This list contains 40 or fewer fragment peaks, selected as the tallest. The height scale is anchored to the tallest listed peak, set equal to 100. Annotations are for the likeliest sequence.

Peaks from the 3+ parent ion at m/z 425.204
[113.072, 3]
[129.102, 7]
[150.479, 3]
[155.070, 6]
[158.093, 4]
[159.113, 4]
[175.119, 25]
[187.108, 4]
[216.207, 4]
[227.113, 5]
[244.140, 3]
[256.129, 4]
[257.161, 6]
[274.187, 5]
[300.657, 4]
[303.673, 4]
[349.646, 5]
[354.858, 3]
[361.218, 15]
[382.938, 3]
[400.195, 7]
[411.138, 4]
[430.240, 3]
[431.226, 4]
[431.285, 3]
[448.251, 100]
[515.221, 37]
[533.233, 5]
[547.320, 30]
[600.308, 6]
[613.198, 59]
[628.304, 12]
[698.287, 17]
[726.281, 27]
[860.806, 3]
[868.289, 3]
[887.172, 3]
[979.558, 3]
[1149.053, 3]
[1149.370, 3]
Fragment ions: no assignments
Proposed peptide: no confident match

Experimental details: The sample was obtained from Homo sapiens. Instrument | Q Exactive HF.